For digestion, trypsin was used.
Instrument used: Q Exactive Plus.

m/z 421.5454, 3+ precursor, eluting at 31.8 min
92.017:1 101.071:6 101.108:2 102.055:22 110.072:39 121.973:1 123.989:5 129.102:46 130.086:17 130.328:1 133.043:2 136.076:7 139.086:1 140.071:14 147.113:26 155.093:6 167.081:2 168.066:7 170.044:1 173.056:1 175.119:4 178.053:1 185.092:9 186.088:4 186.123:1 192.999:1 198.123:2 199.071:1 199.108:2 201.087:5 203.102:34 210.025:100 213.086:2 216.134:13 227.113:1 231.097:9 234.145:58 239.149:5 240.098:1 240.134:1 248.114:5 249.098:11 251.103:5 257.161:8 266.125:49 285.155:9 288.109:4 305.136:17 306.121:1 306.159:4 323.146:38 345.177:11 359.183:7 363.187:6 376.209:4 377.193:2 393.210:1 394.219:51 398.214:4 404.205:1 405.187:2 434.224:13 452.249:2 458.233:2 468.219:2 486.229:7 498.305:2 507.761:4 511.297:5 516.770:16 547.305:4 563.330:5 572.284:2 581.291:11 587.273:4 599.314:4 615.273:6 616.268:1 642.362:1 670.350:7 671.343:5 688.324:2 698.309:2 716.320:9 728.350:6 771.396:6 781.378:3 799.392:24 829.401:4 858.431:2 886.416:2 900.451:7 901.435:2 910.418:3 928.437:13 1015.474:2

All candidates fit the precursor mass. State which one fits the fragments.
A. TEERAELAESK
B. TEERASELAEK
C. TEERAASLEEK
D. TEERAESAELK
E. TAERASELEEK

Candidate A, TEERAELAESK.

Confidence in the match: very strong
Annotated peaks:
101.108,immonium K
102.055,immonium E
129.102,y1-H2O
130.086,y1-NH3
147.113,y1
203.102,a2
213.086,b2-H2O
216.134,y2-H2O
231.097,b2
234.145,y2
345.177,y3-H2O
363.187,y3
434.224,y4
452.249,y8++
486.229,int EERA
507.761,y9-H2O++
516.770,y9++
547.305,y5
572.284,y10-H2O++
581.291,y10++
587.273,b5
688.324,a6
698.309,b6-H2O
716.320,b6
829.401,b7